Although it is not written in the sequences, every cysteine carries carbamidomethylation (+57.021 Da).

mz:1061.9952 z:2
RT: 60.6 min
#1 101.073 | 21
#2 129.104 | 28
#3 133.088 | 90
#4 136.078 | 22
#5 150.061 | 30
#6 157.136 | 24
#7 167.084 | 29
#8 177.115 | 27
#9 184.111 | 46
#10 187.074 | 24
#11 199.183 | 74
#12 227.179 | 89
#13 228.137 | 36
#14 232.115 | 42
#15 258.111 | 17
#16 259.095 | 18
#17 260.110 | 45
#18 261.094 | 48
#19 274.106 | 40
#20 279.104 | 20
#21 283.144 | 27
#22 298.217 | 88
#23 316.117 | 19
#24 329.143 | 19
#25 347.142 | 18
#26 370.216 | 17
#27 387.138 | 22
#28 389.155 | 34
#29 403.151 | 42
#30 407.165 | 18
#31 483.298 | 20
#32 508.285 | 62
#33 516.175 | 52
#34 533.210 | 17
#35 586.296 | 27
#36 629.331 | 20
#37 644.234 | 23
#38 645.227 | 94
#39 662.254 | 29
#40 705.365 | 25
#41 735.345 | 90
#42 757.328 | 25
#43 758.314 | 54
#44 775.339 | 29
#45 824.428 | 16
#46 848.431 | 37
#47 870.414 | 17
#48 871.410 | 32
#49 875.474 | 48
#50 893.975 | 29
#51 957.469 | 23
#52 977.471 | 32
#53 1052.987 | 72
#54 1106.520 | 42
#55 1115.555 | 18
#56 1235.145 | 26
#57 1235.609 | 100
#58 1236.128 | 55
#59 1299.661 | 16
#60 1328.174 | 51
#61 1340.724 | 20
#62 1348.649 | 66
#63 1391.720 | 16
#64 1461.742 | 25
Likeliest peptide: QMSGEEILEEEIKEAQEM (prob. 99%)
Formula: C87H143N21O36S2 | Mass error: +14.7 ppm | Bonds covered: 12 of 17 | Precursor neutral mass: 2121.976 Da | Cleavage: one end was not made by the enzyme
Fragment annotation:
  150.061 y1
  279.104 y2
  407.165 y3
  735.345 y6
  848.431 y7
  977.471 y8
  1106.520 y9
  1348.649 y11
  1461.742 y12
  260.110 b2
  347.142 b3
  533.210 b5
  662.254 b6
  775.339 b7
  261.094 y2-H2O
  389.155 y3-H2O
  387.138 b4-NH3
  645.227 b6-NH3
  757.328 b7-H2O
  758.314 b7-NH3
  870.414 b8-H2O
  101.073 a1
  232.115 a2
  1052.987 prec-H2O^2
  187.074 internal GE
  199.183 internal IL-CO
  227.179 internal IL
  258.111 internal QE
  259.095 internal EE
  274.106 internal SGE
  316.117 internal GEE
  403.151 internal SGEE

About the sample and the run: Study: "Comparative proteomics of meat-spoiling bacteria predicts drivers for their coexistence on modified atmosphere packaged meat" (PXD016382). Recorded for this sample: material: bacterial cells; medium: meat simulation medium; time: exponential growth phase. Enzyme: trypsin. The fragmentation method was HCD, and the measurements were made on Q Exactive HF-X.